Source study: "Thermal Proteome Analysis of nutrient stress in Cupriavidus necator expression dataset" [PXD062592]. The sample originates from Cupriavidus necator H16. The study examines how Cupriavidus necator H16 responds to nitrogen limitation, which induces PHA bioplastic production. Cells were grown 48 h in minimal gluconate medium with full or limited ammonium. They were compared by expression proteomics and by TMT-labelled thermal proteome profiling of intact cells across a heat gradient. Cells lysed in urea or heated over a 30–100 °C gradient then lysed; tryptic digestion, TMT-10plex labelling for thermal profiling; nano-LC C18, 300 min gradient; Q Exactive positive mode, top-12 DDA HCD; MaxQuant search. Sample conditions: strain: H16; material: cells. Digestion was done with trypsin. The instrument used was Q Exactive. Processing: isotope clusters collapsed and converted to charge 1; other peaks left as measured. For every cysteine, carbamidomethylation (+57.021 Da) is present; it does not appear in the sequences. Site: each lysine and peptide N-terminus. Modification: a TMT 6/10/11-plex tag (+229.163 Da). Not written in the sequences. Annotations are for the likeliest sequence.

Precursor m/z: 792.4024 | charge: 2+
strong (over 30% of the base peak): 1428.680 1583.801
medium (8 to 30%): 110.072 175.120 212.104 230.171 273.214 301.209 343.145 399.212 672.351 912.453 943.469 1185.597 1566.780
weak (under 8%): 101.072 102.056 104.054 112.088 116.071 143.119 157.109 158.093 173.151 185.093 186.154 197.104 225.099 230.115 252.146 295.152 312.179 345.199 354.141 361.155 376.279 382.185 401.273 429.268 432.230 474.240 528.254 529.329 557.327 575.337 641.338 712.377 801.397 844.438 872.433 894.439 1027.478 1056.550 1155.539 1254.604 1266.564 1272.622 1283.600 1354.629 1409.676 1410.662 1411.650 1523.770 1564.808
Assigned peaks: 175.120 = y1 +R, 312.179 = y2 +H, 399.212 = y3 +S, 528.254 = y4 +E, 641.338 = y5 +L, 712.377 = y6 +A, 912.453 = y8 +EA, 1027.478 = y9 +D, 1155.539 = y10 +Q, 1283.600 = y11 +Q, 301.209 = b1 +A, 429.268 = b2 +Q, 557.327 = b3 +Q, 672.351 = b4 +D, 801.397 = b5 +E, 872.433 = b6 +A, 943.469 = b7 +A, 1056.550 = b8 +L, 1185.597 = b9 +E, 1272.622 = b10 +S, 1409.676 = b11 +H, 157.109 = y1-H2O, 158.093 = y1-NH3, 295.152 = y2-NH3, 382.185 = y3-NH3, 894.439 = y8-H2O, 1266.564 = y11-NH3, 1254.604 = b10-H2O, 273.214 = a1, 401.273 = a2, 529.329 = a3, 844.438 = a6, 1583.801 = parent, 197.104 = internal SH-CO, 225.099 = internal SH, 354.141 = internal ESH, 101.072 = Q immonium, 102.056 = E immonium, 110.072 = H immonium, 112.088 = R-NH3 immonium, 230.171 = tag ion
Sequence: AQQDEAALESHR
Confidence in the match: secure
Also possible: none
Modified residues: only the fixed ones
Elemental formula: C62[13C]4H107N20[15N]O24
Error: +0.0 ppm
Organism: Cupriavidus necator
Observed mass: 1582.790 Da
Residues whose order the peaks leave open: none